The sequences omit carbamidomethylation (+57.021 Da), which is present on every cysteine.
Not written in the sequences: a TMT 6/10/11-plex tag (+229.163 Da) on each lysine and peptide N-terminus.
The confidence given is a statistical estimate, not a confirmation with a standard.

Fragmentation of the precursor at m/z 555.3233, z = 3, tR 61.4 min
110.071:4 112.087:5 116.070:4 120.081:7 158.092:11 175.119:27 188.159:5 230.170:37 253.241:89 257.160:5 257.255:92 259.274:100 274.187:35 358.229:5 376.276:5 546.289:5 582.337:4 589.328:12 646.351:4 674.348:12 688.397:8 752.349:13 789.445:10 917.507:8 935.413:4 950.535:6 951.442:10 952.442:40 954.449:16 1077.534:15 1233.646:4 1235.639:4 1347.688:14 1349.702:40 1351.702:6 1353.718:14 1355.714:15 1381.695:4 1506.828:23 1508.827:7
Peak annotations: 112.087 imm R-NH3; 158.092 y1-NH3; 175.119 y1; 230.170 intact tag; 257.160 y2-NH3; 274.187 y2; 589.328 y5; 688.397 y6; 789.445 y7; 917.507 y8; 1077.534 y9
Best match: KCQTVSVEVR
Confidence: secure, 99%
Other possibilities: n/a
Formula: C65[13C]8H128N18[15N]2O21S
Calculated monoisotopic mass: 1662.9493 Da
Intensity explained: 24%
Cleavages seen: 7 of 9
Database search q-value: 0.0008
Neutral mass: 1662.948 Da

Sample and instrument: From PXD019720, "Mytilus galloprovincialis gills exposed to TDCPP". Organism of origin: Mytilus galloprovincialis. Sample conditions: run type: fraction series; material: gills; mixed conditions: control, solvent control (acetone) and TDCPP 10 µg/L at 7 and 28 days; extract: high pH reversed-phase peptide fraction; fraction: fraction 6. Digestion: trypsin. The spectra were recorded on LTQ Orbitrap Elite.